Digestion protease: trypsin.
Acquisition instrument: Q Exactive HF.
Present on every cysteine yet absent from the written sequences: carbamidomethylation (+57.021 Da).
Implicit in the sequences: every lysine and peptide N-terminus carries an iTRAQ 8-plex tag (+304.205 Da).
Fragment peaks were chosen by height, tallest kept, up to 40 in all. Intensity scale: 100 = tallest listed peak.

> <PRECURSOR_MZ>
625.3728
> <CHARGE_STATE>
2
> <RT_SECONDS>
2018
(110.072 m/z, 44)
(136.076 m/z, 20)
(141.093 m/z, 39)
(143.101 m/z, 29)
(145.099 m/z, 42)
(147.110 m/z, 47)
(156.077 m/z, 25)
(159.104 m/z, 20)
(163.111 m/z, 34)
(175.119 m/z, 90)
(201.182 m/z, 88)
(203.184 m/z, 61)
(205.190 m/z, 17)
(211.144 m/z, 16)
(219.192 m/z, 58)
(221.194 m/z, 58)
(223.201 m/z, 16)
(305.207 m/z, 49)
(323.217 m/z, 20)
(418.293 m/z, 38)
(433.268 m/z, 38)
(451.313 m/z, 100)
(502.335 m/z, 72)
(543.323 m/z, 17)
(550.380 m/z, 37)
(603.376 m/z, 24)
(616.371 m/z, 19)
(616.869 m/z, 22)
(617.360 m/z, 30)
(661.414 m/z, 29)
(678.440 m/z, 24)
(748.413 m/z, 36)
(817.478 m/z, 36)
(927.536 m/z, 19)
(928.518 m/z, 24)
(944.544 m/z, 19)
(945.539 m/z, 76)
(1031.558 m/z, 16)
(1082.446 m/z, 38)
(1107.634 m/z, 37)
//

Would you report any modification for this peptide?
Nope.

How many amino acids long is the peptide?
It has 8 residues.

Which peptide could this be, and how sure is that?
QTVDLTLR
Est. probability: 98%

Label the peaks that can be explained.
ion	m/z
y1	175.119
y4	502.335
b1	433.268
b4	748.413
y7	817.478
y5	617.360
parent-H2O^2+i	616.869
parent-H2O^2	616.371

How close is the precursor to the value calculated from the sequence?
Compared with the calculated m/z (625.3745), the error amounts to -2.7 ppm.

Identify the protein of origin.
Nardilysin (C7M84_009199, A0A423T7L1), residues 886 to 893 (other genes whose proteins hold it: 1).

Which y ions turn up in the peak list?
y1, y4, y5 and y7.

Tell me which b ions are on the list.
b1 and b4.